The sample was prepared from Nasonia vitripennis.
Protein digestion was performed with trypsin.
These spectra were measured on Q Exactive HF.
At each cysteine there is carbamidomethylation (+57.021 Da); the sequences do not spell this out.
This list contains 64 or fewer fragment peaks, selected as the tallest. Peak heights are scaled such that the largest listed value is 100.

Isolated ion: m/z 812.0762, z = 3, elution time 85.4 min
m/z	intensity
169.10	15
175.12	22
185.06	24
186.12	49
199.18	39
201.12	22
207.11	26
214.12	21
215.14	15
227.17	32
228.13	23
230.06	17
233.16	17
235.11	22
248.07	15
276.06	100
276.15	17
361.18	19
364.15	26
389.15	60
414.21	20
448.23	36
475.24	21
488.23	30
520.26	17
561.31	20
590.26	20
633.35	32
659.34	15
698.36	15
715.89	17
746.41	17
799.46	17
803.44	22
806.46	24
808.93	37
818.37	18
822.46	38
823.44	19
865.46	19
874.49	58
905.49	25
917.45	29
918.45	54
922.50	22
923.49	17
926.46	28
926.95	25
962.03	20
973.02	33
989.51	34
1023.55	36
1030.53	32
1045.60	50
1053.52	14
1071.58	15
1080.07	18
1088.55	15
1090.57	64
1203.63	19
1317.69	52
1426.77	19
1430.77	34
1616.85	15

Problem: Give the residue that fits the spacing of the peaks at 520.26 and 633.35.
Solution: It works out to 113.09, which fits leucine or isoleucine (L/I) (residue mass 113.08).

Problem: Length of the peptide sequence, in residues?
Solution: Number of residues: 21.

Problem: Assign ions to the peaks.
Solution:
199.18 internal IL-CO
215.14 internal LT
227.17 internal IL
228.13 internal NL
248.07 a2+
276.06 b2+
389.15 b3+
414.21 internal NLW
520.26 y4+
633.35 y5+
659.34 y12++
715.89 y13++
808.93 y14++
818.37 b7+
865.46 y15++
874.49 y8+
922.50 y16++
973.02 y17++
989.51 y9+
1023.55 y18++
1071.58 y19-NH3++
1080.07 y19++
1090.57 y10+
1203.63 y11+
1317.69 y12+
1430.77 y13+
1616.85 y14+

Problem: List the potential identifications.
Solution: CDLTTNLWLNLTDGAILCGRK - 99%